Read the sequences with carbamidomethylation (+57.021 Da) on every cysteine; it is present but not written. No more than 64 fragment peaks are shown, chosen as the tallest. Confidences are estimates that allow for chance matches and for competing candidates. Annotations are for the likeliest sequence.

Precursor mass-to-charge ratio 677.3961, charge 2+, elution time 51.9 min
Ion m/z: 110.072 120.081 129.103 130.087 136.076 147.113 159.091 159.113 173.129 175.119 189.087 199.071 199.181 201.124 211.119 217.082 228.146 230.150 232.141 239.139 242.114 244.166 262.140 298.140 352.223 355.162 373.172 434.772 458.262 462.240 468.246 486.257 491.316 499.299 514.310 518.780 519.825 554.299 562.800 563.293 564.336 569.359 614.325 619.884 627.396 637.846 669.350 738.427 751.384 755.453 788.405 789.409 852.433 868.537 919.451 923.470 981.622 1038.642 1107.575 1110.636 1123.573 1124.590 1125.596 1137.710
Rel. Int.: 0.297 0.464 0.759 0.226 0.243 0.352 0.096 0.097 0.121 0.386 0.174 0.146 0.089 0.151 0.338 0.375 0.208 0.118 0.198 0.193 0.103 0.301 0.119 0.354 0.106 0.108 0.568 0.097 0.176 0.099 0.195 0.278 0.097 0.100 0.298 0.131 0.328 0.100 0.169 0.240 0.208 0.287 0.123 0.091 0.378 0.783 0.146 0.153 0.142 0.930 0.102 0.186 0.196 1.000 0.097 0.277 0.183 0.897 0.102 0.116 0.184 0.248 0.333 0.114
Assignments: 129.103 [y(1)-H2O], 130.087 [y(1)-NH3], 147.113 [y(1)], 173.129 [int. TV-CO], 189.087 [a(2)], 199.071 [b(2)-H2O], 201.124 [int. TV], 217.082 [b(2)], 244.166 [y(2)], 298.140 [b(3)-H2O], 355.162 [b(4)-H2O], 373.172 [b(4)], 434.772 [y(7)(2+)], 458.262 [a(5)], 468.246 [b(5)-H2O], 486.257 [b(5)], 491.316 [y(8)(2+)], 514.310 [y(4)], 519.825 [y(9)(2+)], 569.359 [y(10)(2+)], 619.884 [y(11)(2+)], 627.396 [y(5)], 738.427 [y(6)-NH3], 755.453 [y(6)], 868.537 [y(7)], 981.622 [y(8)], 1038.642 [y(9)], 1110.636 [b(10)], 1137.710 [y(10)]
First choice: N(deam)TVGLIQLNRPK
Assignment confidence: 0.99
Lower-ranked matches: nothing close
Modifications: deamidation on N1
Elemental formula: C59H104N18O18
Precursor error: +0.0 ppm
Intensity explained: 57%
Protein: Enoyl-CoA hydratase, mitochondrial (ECHS1, P30084)
Position in protein: 45-56
Species: Homo sapiens
Measured neutral mass: 1352.778 Da
Residues whose order the peaks leave open: N9-R10

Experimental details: Taxon: Homo sapiens. Sample details: material: bladder tissue; method: LC-MS/MS, Q Exactive HF. Fragmentation was done with HCD.